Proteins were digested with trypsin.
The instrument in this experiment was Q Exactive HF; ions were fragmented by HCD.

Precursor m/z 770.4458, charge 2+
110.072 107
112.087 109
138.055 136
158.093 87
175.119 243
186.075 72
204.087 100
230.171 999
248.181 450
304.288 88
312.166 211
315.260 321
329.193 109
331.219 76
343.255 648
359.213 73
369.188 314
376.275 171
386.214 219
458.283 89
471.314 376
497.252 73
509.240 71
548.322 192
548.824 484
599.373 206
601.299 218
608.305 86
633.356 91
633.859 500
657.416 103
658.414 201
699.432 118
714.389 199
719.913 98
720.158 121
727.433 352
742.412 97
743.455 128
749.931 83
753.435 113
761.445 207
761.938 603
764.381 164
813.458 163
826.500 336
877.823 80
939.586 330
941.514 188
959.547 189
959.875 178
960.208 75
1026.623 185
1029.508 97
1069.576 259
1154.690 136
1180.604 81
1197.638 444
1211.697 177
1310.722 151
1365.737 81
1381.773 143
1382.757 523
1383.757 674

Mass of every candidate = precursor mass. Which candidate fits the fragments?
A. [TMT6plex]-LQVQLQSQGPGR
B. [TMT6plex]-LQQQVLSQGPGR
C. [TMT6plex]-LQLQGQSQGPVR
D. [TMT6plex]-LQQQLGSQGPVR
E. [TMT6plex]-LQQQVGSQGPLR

The answer is B, [TMT6plex]-LQQQVLSQGPGR.

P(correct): 99%
Peak identities: 112.087: Imm-R-17, 158.093: y_1-17, 175.119: y_1, 230.171: cleaved tag, 312.166: y_3-17, 315.260: a_1, 329.193: y_3, 343.255: b_1, 369.188: y_4-17, 386.214: y_4, 471.314: b_2, 497.252: y_5-17, 599.373: b_3, 601.299: y_6, 699.432: a_4, 714.389: y_7, 727.433: b_4, 761.445: prec-18^2, 761.938: prec-17^2, 813.458: y_8, 826.500: b_5, 939.586: b_6, 941.514: y_9, 1026.623: b_7, 1069.576: y_10, 1180.604: y_11-17, 1197.638: y_11, 1211.697: b_9